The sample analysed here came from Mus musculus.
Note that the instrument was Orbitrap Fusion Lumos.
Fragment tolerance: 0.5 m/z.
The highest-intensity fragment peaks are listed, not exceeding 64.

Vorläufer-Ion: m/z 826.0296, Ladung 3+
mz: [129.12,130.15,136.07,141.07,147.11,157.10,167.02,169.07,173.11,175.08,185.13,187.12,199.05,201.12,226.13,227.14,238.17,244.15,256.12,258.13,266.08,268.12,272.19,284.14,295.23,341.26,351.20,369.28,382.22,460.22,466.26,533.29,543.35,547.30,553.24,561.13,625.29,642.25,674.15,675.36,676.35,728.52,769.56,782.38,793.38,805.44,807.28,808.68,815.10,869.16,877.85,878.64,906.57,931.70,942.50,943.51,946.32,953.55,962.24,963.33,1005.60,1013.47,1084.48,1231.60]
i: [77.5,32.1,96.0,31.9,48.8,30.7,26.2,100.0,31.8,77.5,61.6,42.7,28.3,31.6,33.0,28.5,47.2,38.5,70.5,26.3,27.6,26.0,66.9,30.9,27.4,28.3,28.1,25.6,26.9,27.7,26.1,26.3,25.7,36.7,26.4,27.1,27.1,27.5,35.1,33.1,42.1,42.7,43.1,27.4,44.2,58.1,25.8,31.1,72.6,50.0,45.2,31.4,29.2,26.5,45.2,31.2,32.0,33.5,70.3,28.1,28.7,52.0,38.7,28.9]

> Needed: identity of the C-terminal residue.
R = arginine.

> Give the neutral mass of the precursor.
The expression (m/z − 1.00728) × 3 evaluates to 2475.067 Da.

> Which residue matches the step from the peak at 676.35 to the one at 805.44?
Observed difference: 129.09. Matching residue: glutamate (E). Residue mass: 129.04.

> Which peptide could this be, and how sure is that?
ISPASPAGS(ph)PNADFAAHEESLGDR
Est. probability: 98%

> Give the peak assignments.
157.10 [y1-18], 173.11 [a2], 175.08 [y1], 201.12 [b2], 341.26 [a4 or b8(2+)], 351.20 [b4-18], 369.28 [b4], 460.22 [y4], 547.30 [y5], 553.24 [b6], 642.25 [y18(3+)], 674.15 [y12(2+)], 676.35 [y6], 793.38 [precursor-98(3+)], 805.44 [y7], 815.10 [y15(2+)], 942.50 [y8], 943.51 [y8 iso1], 962.24 [y18(2+) or y19-98(2+)], 1005.60 [y20-98(2+)], 1013.47 [y9], 1084.48 [y10], 1231.60 [y11]

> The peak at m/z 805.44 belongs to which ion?
m/z 805.44 = y7; the last 7 residues (EESLGDR), charge 1+.